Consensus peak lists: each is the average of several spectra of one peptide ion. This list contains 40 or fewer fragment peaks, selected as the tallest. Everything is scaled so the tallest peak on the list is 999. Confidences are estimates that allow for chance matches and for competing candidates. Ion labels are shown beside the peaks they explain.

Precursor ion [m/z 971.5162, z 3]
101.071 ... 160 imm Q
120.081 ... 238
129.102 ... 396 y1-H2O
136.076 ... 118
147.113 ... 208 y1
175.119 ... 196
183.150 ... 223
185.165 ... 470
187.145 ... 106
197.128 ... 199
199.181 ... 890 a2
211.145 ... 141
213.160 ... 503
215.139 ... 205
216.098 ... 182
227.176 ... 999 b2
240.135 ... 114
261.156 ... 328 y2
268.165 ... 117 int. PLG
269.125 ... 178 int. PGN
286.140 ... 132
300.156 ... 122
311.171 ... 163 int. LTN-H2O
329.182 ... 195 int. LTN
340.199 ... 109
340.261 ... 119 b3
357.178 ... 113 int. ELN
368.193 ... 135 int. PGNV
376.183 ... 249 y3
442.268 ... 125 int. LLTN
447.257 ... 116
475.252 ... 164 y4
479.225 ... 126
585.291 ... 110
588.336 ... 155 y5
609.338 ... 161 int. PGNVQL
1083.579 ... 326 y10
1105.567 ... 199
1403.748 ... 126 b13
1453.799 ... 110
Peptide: LLLTNPLGSTELELNAQPGNVQLVDNK plus a sodium ion in place of a proton (+21.982 Da), site not determined, 0.90
Protein match: Outer-membrane lipoprotein LolB (lolB, P61320); Organism: Escherichia coli

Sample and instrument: Biological source: Escherichia coli. These are HCD spectra.